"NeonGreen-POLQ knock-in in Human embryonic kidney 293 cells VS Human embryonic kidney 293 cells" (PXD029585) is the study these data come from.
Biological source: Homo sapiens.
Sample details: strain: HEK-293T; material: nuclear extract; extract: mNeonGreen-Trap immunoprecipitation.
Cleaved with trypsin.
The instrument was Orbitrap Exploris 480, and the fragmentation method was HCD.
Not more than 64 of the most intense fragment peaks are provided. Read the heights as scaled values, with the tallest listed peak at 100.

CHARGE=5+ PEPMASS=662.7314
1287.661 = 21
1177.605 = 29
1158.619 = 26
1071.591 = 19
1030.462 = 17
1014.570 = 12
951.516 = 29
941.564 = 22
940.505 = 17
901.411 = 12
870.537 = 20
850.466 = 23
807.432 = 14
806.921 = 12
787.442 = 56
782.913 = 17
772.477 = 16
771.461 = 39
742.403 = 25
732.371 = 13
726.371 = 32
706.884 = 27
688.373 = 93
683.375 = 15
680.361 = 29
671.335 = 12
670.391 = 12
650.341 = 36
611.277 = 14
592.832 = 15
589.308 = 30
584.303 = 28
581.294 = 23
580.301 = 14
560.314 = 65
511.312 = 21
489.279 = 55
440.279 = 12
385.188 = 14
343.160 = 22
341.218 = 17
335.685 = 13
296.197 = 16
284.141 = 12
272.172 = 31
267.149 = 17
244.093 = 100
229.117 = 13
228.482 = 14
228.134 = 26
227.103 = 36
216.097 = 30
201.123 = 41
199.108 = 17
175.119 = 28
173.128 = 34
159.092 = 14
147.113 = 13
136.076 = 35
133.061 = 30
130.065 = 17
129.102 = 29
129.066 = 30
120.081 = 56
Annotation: 120.081 immonium F, 136.076 immonium Y, 173.128 a2, 175.119 y1, 201.123 b2, 296.197 b3-H2O, 343.160 int LDN, 440.279 y3, 511.312 y4, 592.832 y10++, 650.341 y11++, 706.884 y12++, 732.371 b12++, 742.403 y13++, 771.461 y6, 806.921 y14++, 870.537 y7, 941.564 y8
Likeliest peptide: ISILEKPFEYNECMEALDNEAVFIAHKR
Assignment confidence: 0.90
Modified residues: none | Chemical formula: C148H229N37O45S2 | Calculated monoisotopic mass: 3308.6210 Da | Mass error: -0.1 ppm | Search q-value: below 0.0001 | Neutral mass: 3308.621 Da | Residues the ladder does not order: I1-S2, I3-E12, C13-M14, N19-E20, F23-I24, H26-K27